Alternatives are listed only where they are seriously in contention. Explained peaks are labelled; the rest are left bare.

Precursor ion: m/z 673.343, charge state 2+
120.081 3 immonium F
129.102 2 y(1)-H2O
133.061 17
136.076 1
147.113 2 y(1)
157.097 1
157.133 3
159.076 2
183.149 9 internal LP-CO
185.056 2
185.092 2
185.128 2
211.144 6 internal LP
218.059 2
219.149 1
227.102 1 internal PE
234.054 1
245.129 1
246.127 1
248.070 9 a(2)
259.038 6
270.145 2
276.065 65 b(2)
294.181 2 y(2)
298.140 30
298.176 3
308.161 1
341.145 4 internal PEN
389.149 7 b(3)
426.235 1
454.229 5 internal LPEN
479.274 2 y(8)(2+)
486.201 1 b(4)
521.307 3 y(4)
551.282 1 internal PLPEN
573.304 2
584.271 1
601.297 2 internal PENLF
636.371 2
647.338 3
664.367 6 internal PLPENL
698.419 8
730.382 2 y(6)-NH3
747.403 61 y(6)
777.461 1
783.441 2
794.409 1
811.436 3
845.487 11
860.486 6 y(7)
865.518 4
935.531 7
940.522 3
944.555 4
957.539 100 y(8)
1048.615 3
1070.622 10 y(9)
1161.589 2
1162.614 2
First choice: DC(+57.02)LPLPENLFK
Assignment confidence: high
Not ruled out: none close
Modifications: carbamidomethylation on C2
Molecular formula: C61H96N14O18S
Bond coverage: 7 of 10
Precursor neutral mass: 1344.671 Da
Order not shown by the fragments: D1-C2, P6-E7, N8-L9

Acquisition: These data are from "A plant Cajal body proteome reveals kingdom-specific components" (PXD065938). The analysed material came from Nicotiana benthamiana. Conditions of this sample: material: leaf nuclear fractions and isolated Cajal bodies; extract: fluorescence-activated sorted nuclei and particles, crosslink reversed; method: label-free, Orbitrap Exploris 480, top20 HCD; pooled peak list. Digest: trypsin. The software merged each recognised isotope cluster into one peak at charge 1.